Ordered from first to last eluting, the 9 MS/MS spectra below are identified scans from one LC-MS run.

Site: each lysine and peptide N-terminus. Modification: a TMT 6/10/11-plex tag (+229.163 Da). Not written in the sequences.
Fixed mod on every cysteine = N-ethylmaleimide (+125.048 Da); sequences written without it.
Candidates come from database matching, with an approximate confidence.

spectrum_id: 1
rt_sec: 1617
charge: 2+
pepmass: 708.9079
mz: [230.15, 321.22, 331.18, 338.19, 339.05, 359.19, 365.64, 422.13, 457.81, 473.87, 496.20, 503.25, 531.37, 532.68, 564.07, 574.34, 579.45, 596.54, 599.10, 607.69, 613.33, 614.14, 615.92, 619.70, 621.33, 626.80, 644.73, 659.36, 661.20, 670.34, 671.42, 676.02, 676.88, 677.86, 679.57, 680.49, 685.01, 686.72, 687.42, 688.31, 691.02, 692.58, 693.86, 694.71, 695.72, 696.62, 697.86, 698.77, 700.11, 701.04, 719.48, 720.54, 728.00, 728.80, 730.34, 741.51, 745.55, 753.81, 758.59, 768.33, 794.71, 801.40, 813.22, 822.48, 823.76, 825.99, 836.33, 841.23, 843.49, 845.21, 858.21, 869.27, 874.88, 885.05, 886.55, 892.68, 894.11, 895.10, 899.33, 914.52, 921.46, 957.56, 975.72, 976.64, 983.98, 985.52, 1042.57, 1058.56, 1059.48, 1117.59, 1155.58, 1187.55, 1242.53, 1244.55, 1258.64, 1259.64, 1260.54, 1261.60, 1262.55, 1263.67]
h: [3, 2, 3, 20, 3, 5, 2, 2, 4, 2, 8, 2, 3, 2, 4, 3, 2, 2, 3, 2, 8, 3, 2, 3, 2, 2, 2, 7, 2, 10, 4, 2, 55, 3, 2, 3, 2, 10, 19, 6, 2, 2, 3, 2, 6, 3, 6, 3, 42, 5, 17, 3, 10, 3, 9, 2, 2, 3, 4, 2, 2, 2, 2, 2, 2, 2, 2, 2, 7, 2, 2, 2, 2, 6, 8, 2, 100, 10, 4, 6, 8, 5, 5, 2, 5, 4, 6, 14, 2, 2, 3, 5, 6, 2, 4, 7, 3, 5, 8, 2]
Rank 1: ETAQALAQLSR
Probability: 99%
Explained intensity: 25%; From protein: Exostosin-2 (Ext2, P70428); Stretches of unproven order: S10-R11
Assignments: 331.18 a1, 359.19 b1, 531.37 b3, 574.34 y5, 659.36 b4, 670.34 y6-NH3, 671.42 y6-NH3+i, 687.42 y6, 688.31 y6+i, 700.11 parent-H2O²⁺, 730.34 b5, 843.49 b6, 914.52 b7, 957.56 y9, 1042.57 b8, 1058.56 y10, 1059.48 y10+i, 1155.58 b9

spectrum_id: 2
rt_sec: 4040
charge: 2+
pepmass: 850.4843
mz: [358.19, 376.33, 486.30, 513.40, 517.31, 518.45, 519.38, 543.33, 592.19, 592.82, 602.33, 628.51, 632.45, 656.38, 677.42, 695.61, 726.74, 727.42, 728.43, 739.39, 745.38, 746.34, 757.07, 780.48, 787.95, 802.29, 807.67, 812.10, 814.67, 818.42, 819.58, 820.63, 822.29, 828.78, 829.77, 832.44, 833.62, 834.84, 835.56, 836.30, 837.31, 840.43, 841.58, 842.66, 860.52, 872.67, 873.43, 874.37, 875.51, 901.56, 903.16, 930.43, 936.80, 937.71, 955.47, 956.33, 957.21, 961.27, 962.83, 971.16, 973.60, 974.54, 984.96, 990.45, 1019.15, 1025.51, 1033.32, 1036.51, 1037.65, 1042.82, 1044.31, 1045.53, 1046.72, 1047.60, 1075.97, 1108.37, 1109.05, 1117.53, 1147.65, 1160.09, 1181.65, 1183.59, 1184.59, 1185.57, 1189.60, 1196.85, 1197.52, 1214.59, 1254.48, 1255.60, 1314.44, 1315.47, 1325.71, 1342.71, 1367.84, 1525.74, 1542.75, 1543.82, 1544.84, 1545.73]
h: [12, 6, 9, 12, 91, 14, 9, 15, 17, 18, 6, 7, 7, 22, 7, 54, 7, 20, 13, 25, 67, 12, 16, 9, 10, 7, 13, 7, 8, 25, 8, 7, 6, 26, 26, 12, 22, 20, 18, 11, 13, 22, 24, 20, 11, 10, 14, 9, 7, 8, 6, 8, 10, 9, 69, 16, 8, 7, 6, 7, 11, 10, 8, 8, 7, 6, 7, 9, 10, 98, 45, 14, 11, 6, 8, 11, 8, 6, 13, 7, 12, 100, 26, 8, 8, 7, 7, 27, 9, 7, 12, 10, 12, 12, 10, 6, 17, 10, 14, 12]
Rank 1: QQGIALDLDALGTR
Probability: 99%
Explained intensity: 41%; From protein: ATP-binding cassette sub-family A member 9 (Abca9, Q8K449); Stretches of unproven order: A10-L11, G12-T13
Assignments: 358.19 b1, 486.30 b2, 517.31 y5, 518.45 y5+i, 543.33 b3, 632.45 y6, 656.38 b4, 727.42 b5, 745.38 y7, 746.34 y7+i, 840.43 b6, 841.58 parent-H2O²⁺, 860.52 y8, 955.47 b7, 956.33 b7+i, 973.60 y9, 1044.31 y10, 1183.59 b9, 1184.59 b9+i, 1197.52 y12-NH3, 1214.59 y12, 1342.71 y13, 1367.84 b11, 1525.74 b13

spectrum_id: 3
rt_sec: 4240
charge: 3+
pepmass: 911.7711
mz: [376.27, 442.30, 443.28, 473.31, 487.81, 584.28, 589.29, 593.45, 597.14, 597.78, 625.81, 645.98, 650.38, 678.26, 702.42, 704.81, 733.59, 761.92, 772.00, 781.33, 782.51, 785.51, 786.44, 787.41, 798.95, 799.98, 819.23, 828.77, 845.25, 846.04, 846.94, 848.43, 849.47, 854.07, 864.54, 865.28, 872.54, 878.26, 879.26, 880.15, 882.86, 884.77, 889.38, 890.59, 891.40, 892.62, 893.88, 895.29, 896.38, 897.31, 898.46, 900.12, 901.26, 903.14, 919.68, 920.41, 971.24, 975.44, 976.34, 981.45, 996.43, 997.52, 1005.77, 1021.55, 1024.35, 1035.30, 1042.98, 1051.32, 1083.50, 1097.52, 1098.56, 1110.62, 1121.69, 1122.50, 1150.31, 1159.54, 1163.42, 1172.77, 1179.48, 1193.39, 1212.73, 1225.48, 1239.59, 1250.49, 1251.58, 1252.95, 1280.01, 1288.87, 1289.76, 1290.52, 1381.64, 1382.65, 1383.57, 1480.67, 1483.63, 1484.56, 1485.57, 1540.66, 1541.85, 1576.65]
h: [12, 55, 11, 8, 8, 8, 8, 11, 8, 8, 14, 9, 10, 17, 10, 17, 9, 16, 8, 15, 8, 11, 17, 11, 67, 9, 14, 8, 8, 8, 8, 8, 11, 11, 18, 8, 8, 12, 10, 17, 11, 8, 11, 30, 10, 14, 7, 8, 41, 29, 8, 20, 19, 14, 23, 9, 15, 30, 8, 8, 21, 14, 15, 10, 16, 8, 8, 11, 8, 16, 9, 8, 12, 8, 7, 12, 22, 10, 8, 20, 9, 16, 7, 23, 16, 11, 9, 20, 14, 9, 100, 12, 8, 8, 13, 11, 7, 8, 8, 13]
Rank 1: SVASQFFTQEEGPSIDGMTTSER
Probability: 90%
Explained intensity: 30%; From protein: Symplekin (Sympk, Q80X82); Stretches of unproven order: S1-V2, A3-Q5, P13-I15, M18-T19, T20-E22
Assignments: 597.14 y11²⁺, 625.81 y12²⁺, 702.42 b5, 761.92 b12-H2O²⁺, 781.33 y7, 782.51 y7+i, 819.23 b13²⁺ or y15²⁺, 849.47 b6, 878.26 y8-H2O, 896.38 y8, 897.31 y8+i, 919.68 b15²⁺, 996.43 b7, 997.52 b7+i, 1005.77 b17²⁺, 1097.52 b8, 1098.56 b8+i, 1121.69 b19²⁺, 1159.54 y21²⁺, 1193.39 y11, 1225.48 b9, 1250.49 y12, 1251.58 y12+i, 1280.01 b22²⁺, 1483.63 b11, 1484.56 b11+i, 1540.66 b12, 1541.85 b12+i

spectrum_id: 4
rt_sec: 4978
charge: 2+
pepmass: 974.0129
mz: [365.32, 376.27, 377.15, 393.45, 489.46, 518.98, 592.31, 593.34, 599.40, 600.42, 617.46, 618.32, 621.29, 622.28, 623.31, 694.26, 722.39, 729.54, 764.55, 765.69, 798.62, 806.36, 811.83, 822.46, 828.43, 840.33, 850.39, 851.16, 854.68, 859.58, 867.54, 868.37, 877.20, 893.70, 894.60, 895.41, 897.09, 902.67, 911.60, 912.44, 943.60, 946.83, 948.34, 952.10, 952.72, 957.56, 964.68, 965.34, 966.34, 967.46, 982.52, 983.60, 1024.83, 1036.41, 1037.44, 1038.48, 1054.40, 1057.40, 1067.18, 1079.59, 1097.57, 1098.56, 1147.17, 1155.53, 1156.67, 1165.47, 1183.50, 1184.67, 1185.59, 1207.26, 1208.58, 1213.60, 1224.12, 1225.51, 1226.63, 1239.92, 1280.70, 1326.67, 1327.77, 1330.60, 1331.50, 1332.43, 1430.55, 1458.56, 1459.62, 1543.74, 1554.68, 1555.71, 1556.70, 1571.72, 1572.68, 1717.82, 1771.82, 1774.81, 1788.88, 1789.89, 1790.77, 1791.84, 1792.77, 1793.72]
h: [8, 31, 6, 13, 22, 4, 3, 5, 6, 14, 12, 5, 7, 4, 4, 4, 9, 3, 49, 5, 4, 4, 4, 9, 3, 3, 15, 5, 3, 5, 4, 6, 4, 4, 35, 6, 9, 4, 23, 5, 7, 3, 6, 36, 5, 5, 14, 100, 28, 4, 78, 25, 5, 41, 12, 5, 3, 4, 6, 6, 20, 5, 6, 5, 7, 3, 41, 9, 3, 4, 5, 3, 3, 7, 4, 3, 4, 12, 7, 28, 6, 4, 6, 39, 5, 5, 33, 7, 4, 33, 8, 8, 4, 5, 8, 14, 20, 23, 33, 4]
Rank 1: YCTQDAFFQIK
Probability: 99%
Explained intensity: 57%; From protein: Delta(3,5)-Delta(2,4)-dienoyl-CoA isomerase, mitochondrial (Ech1, O35459); Stretches of unproven order: none
Assignments: 365.32 a1, 376.27 y1, 377.15 y1+i, 393.45 b1, 489.46 y2, 593.34 a2, 599.40 y3-H2O, 600.42 y3-NH3, 617.46 y3, 618.32 y3+i, 621.29 b2, 694.26 a3, 722.39 b3, 764.55 y4, 765.69 y4+i, 822.46 a4, 850.39 b4, 911.60 y5, 912.44 y5+i, 948.34 b5-NH3, 982.52 y6, 983.60 y6+i, 1036.41 b6, 1037.44 b6+i, 1079.59 y7-H2O, 1097.57 y7, 1098.56 y7+i, 1155.53 a7, 1165.47 b7-H2O, 1183.50 b7, 1184.67 b7+i, 1208.58 y8-NH3, 1326.67 y9, 1327.77 y9+i, 1330.60 b8, 1331.50 b8+i, 1458.56 b9, 1459.62 b9+i, 1543.74 a10, 1554.68 y10, 1555.71 y10+i, 1571.72 b10, 1572.68 b10+i

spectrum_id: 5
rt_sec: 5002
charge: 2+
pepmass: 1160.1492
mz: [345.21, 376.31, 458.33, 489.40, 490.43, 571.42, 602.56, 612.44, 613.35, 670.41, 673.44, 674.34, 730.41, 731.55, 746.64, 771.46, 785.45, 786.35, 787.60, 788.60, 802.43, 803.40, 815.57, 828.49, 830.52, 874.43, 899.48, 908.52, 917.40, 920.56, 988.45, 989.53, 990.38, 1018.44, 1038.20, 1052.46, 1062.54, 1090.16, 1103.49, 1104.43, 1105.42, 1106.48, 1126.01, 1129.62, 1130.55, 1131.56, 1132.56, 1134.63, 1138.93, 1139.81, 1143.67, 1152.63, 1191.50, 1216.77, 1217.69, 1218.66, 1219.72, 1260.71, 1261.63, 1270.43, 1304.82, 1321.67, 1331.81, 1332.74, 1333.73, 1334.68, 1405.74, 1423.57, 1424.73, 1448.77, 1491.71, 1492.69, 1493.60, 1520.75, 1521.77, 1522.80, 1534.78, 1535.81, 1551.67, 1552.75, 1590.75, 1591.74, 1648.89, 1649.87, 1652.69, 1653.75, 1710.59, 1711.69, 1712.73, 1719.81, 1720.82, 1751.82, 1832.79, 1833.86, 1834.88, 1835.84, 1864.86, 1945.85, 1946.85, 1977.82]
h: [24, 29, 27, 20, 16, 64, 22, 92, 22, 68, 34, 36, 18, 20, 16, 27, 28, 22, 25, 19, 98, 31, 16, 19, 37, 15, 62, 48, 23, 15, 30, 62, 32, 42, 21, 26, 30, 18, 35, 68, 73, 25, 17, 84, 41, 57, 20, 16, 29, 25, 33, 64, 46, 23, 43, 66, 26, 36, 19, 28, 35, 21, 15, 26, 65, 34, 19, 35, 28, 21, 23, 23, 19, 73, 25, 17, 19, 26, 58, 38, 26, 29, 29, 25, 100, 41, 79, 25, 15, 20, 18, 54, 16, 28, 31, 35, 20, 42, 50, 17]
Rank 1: SAVGELSDDSSNVVQLIK
Probability: 90%
Explained intensity: 11%; From protein: Integrin beta-2 (Itgb2, P11835); Stretches of unproven order: S1-V3, G4-E5, L6-D8, S11-V14
Assignments: 376.31 y1, 489.40 y2, 602.56 y3, 673.44 b5, 730.41 y4, 988.45 b8, 1103.49 b9, 1129.62 y8, 1130.55 y8+i, 1216.77 y9, 1331.81 y10, 1832.79 y15

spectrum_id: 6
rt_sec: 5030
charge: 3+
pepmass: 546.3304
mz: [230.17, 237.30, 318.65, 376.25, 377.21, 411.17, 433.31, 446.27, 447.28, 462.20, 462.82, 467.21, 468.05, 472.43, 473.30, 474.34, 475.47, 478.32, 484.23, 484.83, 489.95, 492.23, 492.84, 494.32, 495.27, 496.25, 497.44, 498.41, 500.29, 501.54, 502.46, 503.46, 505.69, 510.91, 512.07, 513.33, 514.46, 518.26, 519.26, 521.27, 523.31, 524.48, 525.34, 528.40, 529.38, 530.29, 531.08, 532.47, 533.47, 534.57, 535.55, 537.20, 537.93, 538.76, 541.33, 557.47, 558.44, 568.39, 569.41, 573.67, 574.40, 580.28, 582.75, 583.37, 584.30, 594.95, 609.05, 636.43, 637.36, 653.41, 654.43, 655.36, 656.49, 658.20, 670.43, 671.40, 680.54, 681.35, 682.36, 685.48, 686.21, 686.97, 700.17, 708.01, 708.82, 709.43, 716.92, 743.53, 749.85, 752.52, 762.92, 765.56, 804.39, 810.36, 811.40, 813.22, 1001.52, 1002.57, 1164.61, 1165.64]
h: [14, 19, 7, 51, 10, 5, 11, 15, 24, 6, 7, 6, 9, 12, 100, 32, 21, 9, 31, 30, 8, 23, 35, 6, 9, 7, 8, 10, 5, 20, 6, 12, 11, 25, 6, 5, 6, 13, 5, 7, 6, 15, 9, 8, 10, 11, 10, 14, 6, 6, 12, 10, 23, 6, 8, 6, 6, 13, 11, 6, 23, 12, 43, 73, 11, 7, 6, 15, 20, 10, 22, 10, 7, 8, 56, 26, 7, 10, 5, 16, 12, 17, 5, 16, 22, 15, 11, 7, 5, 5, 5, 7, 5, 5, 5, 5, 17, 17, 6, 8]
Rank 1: DILVPSFYPK
Probability: 95%
Explained intensity: 30%; From protein: Alpha-1,6-mannosylglycoprotein 6-beta-N-acetylglucosaminyltransferase A (Mgat5, Q8R4G6); Stretches of unproven order: D1-V4, P5-F7
Assignments: 237.30 y2²⁺, 376.25 y1, 377.21 y1+i, 473.30 y2, 474.34 y2+i, 484.23 y6²⁺, 501.54 b7²⁺, 582.75 b8²⁺, 636.43 y3, 670.43 b4, 671.40 b4+i, 1001.52 b7, 1164.61 b8

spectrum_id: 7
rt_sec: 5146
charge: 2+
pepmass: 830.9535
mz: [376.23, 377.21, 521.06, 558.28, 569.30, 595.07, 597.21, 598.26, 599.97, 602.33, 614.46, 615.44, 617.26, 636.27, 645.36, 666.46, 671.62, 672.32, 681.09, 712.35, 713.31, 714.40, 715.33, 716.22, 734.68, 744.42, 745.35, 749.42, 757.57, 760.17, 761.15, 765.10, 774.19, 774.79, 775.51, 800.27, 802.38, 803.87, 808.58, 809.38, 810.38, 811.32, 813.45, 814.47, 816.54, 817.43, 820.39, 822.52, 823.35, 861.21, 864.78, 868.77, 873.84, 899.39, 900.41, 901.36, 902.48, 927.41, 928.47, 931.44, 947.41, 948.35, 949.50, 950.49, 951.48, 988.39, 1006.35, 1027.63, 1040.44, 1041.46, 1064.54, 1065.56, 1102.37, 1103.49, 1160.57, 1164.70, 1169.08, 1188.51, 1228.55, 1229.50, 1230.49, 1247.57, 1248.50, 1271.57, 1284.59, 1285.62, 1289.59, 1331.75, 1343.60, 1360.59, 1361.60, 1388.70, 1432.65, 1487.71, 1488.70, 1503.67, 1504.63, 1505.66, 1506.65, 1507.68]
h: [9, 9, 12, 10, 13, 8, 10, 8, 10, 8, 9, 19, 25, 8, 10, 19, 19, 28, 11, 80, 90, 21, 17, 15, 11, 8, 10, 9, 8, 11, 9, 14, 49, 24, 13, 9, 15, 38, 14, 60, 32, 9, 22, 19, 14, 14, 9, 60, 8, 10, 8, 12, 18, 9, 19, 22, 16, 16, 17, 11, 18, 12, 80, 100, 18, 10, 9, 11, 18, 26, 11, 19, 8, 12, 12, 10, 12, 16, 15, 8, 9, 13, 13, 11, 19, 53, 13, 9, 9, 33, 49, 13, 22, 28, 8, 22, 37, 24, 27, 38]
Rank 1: FGYDTNLFTVVR
Probability: 90%
Explained intensity: 14%; From protein: Centrosomal protein of 170 kDa (Cep170, Q6A065); Stretches of unproven order: F8-R12
Assignments: 569.30 a3, 597.21 b3, 614.46 y10²⁺, 712.35 b4, 813.45 b5, 927.41 b6, 949.50 y8, 1040.44 b7, 1064.54 y9, 1271.57 b9-NH3, 1284.59 y11

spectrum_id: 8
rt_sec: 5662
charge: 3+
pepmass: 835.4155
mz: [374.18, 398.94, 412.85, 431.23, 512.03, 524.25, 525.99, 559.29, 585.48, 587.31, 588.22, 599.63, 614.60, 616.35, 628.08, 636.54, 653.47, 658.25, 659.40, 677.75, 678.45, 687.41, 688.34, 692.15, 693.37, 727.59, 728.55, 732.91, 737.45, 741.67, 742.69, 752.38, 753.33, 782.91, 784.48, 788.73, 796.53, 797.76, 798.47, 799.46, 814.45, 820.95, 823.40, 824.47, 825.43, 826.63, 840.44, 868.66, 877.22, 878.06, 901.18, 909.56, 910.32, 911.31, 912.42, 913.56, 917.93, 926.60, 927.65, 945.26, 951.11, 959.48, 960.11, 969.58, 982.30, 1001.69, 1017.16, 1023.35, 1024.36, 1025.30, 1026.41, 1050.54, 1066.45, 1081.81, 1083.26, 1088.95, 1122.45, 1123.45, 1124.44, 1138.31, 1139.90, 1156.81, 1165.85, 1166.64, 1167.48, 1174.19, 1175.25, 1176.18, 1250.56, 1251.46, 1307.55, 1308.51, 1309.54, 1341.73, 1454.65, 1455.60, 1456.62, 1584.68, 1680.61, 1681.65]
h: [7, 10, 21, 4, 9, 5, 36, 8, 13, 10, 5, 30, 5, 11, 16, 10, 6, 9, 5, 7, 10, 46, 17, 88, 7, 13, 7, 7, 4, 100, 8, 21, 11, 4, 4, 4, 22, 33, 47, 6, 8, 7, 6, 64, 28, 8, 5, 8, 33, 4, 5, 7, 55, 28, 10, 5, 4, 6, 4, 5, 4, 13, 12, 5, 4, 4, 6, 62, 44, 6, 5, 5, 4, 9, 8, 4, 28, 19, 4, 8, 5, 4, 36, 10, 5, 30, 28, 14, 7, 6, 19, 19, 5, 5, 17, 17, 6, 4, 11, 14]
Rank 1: VTWAHPEFGQVLASCSFDR
Probability: 99%
Explained intensity: 64%; From protein: Nucleoporin SEH1 (Seh1l, Q8R2U0); Stretches of unproven order: V1-W3, P6-E7, A13-S14, S16-D18
Assignments: 412.85 b5²⁺, 524.25 y4, 525.99 b7²⁺, 599.63 b8²⁺, 616.35 b3, 628.08 b9²⁺, 687.41 b4, 688.34 b4+i, 692.15 b10²⁺, 727.59 y12²⁺, 741.67 b11²⁺, 752.38 y5, 753.33 y5+i, 797.76 b12²⁺, 824.47 b5, 825.43 b5+i, 877.22 b14²⁺, 909.56 y15²⁺, 910.32 y7, 911.31 y7+i, 1023.35 y8, 1024.36 y8+i, 1050.54 b7, 1122.45 y9, 1123.45 y9+i, 1165.85 b18²⁺, 1250.56 y10, 1251.46 y10+i, 1307.55 y11, 1308.51 y11+i, 1454.65 y12, 1455.60 y12+i, 1680.61 y14, 1681.65 y14+i

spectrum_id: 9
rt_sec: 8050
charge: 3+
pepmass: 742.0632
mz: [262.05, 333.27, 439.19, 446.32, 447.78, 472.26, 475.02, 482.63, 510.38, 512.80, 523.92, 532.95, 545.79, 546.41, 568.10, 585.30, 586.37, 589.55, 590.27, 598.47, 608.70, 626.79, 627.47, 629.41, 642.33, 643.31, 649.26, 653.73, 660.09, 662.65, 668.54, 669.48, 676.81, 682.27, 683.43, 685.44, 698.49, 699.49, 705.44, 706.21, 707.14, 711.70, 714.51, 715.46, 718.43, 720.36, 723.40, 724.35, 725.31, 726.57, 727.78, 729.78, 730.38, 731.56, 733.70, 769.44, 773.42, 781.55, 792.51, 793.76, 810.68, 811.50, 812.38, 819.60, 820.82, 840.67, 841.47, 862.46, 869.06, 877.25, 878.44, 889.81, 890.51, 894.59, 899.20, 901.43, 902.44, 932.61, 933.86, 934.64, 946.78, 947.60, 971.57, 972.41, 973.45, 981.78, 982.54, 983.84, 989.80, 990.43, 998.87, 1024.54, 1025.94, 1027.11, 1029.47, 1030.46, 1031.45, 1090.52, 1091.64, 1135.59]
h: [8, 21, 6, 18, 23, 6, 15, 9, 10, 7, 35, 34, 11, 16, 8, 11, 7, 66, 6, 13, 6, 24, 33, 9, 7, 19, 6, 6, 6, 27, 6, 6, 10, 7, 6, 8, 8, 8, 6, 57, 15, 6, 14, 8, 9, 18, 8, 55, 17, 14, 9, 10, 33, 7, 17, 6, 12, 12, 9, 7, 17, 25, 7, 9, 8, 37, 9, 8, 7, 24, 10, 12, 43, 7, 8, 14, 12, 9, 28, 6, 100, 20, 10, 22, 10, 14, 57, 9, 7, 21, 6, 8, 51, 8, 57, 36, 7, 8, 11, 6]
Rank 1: AMTTFLSTLGAQCVIASR
Probability: 90%
Explained intensity: 34%; From protein: 2,4-dienoyl-CoA reductase [(3E)-enoyl-CoA-producing], mitochondrial (Decr1, Q9CQ62); Stretches of unproven order: A1-F5, S7-L9
Assignments: 262.05 y2, 333.27 y3, 446.32 y4, 589.55 b9-H2O²⁺, 598.47 b9²⁺, 626.79 b10²⁺, 662.65 b11²⁺, 726.57 b12²⁺, 773.42 y6, 781.55 b5, 840.67 b13²⁺, 889.81 b14²⁺, 894.59 b6, 901.43 y7, 946.78 b15²⁺, 972.41 y8, 973.45 y8+i, 1025.94 b17²⁺, 1029.47 y9, 1030.46 y9+i

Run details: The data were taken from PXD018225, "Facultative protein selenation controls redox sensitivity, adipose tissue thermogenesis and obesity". Species: Mus musculus. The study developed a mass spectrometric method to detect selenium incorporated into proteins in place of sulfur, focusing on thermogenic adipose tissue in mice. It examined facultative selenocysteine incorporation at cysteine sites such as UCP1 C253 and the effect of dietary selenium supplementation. The enzyme used for digestion was trypsin. Instrument and fragmentation method: LTQ Orbitrap Velos, CID. Fragment tolerance: 0.5 m/z.